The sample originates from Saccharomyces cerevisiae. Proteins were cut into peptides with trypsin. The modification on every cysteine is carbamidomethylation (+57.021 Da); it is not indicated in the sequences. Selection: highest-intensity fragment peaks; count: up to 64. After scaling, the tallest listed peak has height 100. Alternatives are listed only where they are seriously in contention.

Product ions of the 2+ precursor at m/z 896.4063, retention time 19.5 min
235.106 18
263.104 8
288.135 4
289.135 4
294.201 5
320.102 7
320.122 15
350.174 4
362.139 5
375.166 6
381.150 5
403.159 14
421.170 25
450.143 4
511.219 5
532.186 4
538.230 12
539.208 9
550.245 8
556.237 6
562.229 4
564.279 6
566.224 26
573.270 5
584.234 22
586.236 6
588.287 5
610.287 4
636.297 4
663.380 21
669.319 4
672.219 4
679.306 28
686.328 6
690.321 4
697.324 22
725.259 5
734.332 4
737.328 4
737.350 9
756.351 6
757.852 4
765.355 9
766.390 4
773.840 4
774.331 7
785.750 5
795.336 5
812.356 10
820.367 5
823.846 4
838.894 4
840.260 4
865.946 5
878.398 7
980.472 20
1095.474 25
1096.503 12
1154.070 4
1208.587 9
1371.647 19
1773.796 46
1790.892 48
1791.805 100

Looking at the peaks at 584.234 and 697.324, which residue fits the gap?
Between the peaks lies a gap of 113.090, matching leucine or isoleucine (L/I), for which the residue mass is 113.084.

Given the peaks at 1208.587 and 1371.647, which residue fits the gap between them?
For a gap of 163.060, the match is tyrosine (Y), with residue mass 163.063.

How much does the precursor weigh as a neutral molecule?
1790.798 Da [(m/z − 1.00728) × 2].

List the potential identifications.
{"DFGTYLDSDDQQFIK": 0.99}

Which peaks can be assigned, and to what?
a2+	235.106
b2+	263.104
b3+	320.122
b4-H2O+	403.159
b4+	421.170
a5+	556.237
b5-H2O+	566.224
b5+	584.234
y5+	663.380
b6-H2O+	679.306
y11++	686.328
b6+	697.324
y13-H2O++	756.351
y13++	765.355
b7+	812.356
y14++	838.894
y8+	980.472
y9+	1095.474
y10+	1208.587
y11+	1371.647
parent+	1791.805